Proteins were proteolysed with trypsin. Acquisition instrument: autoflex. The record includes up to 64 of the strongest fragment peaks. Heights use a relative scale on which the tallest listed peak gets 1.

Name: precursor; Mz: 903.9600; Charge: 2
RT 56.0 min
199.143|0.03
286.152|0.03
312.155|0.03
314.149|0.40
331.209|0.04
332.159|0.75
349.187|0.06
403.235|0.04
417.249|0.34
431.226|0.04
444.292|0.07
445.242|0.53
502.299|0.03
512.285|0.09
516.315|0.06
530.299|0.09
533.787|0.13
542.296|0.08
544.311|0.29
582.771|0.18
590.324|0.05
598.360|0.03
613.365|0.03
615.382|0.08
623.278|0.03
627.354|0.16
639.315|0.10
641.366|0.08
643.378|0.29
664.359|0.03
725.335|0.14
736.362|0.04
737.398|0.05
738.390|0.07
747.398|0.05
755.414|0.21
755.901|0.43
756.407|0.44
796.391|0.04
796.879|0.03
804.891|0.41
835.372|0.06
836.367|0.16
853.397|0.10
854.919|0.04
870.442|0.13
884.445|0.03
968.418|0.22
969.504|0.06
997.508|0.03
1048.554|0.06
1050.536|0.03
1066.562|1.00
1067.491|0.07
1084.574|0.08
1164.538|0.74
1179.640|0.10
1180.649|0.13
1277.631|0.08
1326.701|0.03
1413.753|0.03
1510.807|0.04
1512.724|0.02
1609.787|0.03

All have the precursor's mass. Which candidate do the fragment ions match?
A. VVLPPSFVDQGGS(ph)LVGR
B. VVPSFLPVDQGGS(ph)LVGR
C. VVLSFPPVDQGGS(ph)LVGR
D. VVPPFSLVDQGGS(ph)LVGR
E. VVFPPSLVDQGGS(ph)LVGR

(B)
b and y ions that find a matching peak: 8 for A, 14 for B, 11 for C, 9 for D and 9 for E.

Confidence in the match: firm, 99%
Peak identities:
ion	m/z
y3	331.209
y4	444.292
y7	725.335
y8	853.397
y9	968.418
y10	1067.491
y11	1164.538
y11^2+	582.771
y12	1277.631
y12^2+	639.315
y15^2+	804.891
b2	199.143
b5	530.299
b6	643.378
y7-98	627.354
y8-98	755.414
y8-18	835.372
y8-17	836.367
y9-98	870.442
y10-98	969.504
y11-98	1066.562
y11-98^2+	533.787
y12-98	1179.640
y12-98^2+	590.324
y13-98	1326.701
y14-98	1413.753
y15-98	1510.807
y15-98^2+	755.901
y15-17^2+	796.391
b5-18	512.285
a5	502.299
a6	615.382
internal-PVD	312.155
internal-PSF-18	314.149
internal-PSF	332.159
internal-VPSF	431.226
internal-PSFL	445.242
internal-PSFLP	542.296
internal-PSFLPV	641.366
y15-98^2+ isotope	756.407
y12-98 isotope	1180.649